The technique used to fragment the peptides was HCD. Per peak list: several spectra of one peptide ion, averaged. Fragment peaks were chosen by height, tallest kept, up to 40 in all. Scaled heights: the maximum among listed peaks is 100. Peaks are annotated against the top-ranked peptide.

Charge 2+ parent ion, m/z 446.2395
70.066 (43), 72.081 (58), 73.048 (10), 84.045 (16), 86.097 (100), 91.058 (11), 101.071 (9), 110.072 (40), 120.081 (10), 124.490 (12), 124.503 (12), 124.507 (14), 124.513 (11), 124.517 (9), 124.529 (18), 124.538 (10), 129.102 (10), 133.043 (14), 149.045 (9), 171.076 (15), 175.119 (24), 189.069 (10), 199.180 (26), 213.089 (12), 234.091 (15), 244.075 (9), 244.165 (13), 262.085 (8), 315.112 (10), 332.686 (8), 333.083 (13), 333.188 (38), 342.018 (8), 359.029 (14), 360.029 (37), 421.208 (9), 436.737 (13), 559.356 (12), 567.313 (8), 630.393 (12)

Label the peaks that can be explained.
175.119 y1+ +R; 333.188 y3+ +AS; 559.356 y5+ +LL; 630.393 y6+ +A; 262.085 b2+ +C[Carbamidomethyl]T; 244.075 b2-H2O+; 315.112 b3-H2O+; 133.043 a1+; 234.091 a2+; 86.097 immonium L/I

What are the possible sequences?
1. C[Carbamidomethyl]TALLASR: near certain

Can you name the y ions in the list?
y1, y3, y5 and y6.

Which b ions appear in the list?
b2.